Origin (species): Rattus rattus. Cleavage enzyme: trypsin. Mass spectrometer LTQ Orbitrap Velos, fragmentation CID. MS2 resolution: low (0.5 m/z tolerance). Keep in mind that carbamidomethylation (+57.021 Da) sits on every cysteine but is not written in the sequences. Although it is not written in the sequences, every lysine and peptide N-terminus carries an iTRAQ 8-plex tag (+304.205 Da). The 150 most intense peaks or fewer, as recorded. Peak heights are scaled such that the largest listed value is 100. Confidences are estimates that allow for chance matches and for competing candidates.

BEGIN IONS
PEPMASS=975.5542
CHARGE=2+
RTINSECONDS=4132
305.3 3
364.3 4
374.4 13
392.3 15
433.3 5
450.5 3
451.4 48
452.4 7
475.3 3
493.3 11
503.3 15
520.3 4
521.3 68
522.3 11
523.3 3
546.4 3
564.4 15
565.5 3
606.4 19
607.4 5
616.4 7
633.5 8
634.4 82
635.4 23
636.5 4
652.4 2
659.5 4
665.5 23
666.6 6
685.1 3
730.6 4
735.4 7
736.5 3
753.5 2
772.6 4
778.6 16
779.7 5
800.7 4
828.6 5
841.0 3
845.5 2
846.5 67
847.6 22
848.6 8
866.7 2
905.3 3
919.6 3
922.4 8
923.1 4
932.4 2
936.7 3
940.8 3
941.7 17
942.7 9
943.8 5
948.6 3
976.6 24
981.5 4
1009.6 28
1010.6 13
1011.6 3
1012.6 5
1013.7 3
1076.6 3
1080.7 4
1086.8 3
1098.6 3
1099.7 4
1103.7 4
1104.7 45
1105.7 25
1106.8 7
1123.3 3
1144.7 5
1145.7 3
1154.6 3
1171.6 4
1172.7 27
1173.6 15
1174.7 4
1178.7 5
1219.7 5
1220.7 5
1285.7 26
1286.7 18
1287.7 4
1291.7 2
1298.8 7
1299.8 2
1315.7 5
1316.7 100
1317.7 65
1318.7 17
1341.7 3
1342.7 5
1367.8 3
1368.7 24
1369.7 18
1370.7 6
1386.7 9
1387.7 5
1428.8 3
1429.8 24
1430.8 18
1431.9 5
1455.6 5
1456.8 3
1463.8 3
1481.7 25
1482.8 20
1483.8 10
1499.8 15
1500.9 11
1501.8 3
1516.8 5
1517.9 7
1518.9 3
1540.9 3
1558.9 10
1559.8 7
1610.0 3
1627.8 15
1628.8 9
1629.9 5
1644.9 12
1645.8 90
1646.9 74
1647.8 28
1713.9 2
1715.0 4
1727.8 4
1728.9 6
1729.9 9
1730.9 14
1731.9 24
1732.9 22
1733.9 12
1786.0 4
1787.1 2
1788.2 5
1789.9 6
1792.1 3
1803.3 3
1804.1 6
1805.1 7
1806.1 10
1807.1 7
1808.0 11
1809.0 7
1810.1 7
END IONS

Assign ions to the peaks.
y1 +K 451.4, y2 +I 564.4, y3 +T 665.5, y4 +L 778.6, y5 +Y 941.7, y6 +Y 1104.7, y7 +D 1219.7, y8 +P 1316.7, y9 +L 1429.8, y10 +E 1558.9, b1 +S 392.3, b2 +E 521.3, b3 +L 634.4, b5 +PD 846.5, b6 +Y 1009.6, b7 +Y 1172.7, b8 +L 1285.7, b9 +T 1386.7, b10 +I 1499.8, y2-H2O 546.4, y6-H2O 1086.8, y8-H2O 1298.8, y10-H2O 1540.9, b2-H2O 503.3, b3-H2O 616.4, b5-H2O 828.6, b7-H2O 1154.6, a1 364.3, a2 493.3, a3 606.4, a7 1144.7, y1 13C 452.4, b2 13C 522.3, y2 13C 565.5, b3 13C 635.4, y3 13C 666.6, y4 13C 779.7, b5 13C 847.6, y5 13C 942.7, b6 13C 1010.6, y6 13C 1105.7, b7 13C 1173.6, y7 13C 1220.7, b8 13C 1286.7, y8 13C 1317.7, b9 13C 1387.7, y9 13C 1430.8, b10 13C 1500.9, y10 13C 1559.8

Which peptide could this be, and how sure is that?
SELPDYYLTIK
Probability correct: 99%

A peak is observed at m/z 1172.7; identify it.
The ion b7 accounts for m/z 1172.7: the first 7 residues (SELPDYY), charge 1+.